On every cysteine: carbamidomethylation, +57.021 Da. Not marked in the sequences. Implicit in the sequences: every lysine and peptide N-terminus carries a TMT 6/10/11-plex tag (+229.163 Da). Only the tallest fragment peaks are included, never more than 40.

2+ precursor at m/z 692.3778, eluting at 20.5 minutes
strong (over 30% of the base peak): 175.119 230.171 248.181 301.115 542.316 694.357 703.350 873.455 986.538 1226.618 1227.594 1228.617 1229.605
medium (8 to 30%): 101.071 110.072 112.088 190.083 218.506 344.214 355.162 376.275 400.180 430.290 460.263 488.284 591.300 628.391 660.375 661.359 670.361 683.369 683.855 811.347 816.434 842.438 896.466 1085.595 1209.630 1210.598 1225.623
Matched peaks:
ion	m/z
y1	175.119
y4	488.284
y7	842.438
b2	344.214
b4	542.316
b7	896.466
b10	1209.630
p-H2O(2+)	683.369
Q immonium	101.071
R-NH3 immonium	112.088
tag ion	230.171
Sequence: GGPTPQEAIQ(deam)R, weak

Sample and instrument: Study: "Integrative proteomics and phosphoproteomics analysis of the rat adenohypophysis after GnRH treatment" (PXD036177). The biological material was derived from Rattus norvegicus. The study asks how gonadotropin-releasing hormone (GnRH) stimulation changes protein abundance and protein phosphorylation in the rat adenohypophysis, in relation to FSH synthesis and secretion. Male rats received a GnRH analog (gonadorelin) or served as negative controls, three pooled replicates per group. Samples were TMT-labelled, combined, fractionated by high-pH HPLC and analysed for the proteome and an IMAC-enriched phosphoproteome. The sample: material: adenohypophysis; multiplexed conditions: negative control and GnRH (gonadorelin) treated. The proteins had been digested by trypsin. Measured on Q Exactive HF (HCD).